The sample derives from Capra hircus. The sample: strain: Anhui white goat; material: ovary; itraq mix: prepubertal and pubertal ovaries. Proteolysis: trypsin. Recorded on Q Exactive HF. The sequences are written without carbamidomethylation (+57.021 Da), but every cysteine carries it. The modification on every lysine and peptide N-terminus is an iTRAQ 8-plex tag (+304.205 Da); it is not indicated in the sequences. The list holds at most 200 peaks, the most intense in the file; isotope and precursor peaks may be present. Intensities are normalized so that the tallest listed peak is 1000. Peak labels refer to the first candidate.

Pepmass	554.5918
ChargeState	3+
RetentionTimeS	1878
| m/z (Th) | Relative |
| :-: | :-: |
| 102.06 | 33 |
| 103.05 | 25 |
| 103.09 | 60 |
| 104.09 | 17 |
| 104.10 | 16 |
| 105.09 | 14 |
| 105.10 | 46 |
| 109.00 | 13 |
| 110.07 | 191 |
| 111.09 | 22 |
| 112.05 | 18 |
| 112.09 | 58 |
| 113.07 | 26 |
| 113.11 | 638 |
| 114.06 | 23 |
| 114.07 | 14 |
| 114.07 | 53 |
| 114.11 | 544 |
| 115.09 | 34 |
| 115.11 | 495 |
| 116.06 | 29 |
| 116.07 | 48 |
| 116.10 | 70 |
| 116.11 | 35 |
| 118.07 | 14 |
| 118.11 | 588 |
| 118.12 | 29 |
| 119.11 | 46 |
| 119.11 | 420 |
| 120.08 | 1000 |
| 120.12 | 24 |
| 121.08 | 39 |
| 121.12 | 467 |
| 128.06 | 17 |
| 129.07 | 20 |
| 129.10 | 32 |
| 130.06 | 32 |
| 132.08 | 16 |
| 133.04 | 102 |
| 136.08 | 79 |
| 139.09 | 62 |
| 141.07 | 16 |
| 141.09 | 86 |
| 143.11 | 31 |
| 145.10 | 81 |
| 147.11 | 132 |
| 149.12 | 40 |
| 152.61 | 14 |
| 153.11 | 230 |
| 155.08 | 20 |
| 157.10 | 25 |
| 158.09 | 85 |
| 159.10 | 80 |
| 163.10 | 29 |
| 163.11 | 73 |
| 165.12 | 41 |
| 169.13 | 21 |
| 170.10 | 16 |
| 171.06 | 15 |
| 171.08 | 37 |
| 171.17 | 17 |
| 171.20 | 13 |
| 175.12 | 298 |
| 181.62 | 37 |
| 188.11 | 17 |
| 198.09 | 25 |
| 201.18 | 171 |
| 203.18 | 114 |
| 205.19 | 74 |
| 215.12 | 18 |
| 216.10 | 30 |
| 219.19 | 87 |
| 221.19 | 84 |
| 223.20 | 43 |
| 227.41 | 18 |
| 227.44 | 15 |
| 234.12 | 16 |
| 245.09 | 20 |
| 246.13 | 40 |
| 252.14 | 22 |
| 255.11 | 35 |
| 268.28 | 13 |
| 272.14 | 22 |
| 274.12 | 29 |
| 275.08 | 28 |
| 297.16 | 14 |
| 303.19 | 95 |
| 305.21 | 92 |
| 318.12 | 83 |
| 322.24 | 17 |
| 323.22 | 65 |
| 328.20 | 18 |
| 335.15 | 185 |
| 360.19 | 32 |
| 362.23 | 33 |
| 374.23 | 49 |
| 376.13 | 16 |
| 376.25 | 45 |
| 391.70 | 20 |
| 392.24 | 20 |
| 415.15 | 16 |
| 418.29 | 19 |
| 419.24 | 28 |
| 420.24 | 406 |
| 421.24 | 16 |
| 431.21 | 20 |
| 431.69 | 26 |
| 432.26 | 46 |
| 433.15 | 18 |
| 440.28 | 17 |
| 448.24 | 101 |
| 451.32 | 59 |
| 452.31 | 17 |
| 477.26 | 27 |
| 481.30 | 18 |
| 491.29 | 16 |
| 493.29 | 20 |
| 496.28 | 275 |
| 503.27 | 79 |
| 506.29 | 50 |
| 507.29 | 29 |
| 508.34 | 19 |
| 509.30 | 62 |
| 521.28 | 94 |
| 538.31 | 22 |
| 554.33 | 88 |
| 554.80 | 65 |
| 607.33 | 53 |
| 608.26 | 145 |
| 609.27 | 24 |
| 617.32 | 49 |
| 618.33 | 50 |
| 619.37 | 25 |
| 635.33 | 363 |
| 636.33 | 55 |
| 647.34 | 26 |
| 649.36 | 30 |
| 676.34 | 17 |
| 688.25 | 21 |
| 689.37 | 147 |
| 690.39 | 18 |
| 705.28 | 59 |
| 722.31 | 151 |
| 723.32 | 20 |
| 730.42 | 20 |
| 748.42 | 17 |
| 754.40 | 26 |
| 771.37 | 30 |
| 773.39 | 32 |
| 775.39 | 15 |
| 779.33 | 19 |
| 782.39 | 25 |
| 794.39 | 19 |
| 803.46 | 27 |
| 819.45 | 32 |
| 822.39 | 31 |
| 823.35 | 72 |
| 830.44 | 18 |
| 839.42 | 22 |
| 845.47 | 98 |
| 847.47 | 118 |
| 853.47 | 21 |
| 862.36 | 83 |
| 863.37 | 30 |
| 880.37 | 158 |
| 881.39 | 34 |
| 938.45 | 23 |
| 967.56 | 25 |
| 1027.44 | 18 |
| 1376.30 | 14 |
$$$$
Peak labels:
ion	m/z
y1	175.12
y2	335.15
y3	448.24
y4	608.26
y5	722.31
y6	823.35
y7	880.37
y8	1027.44
b1	420.24
b2	521.28
b3	635.33
b4	782.39
b5	839.42
y1-NH3	158.09
y2-NH3	318.12
y3-NH3	431.21
y5-NH3	705.28
y7-H2O	862.36
y7-H2O^2	431.69
b2-H2O	503.27
b3-H2O	617.32
b5-NH3	822.39
a1	392.24
a2	493.29
a3	607.33
a4	754.40
internal TNC	376.13
internal GTNC	433.15
immonium R-NH3	112.09
immonium C(cam)	133.04
reporter ion	113.11
reporter ion	114.11
reporter ion	115.11
reporter ion	116.11
reporter ion	118.11
reporter ion	118.12
reporter ion	119.11
reporter ion	119.11
reporter ion	120.12
reporter ion	121.12
b1 isotope	421.24
y4 isotope	609.27
b3 isotope	636.33
y5 isotope	723.32
y7-H2O isotope	863.37
Match: DTNFGTNCICR
Reliability: very high, 99%
Elemental formula: C60[13C]7H108N21[15N]O23S2
Theoretical neutral mass: 1660.7604 Da
Error: -4.1 ppm
Matched intensity: 50%
Backbone bonds with an ion: 10 of 10
Protein match: Protein BUD31 homolog (BUD31, A0A452EQF8)
Residues: 110-120
Organism: Capra hircus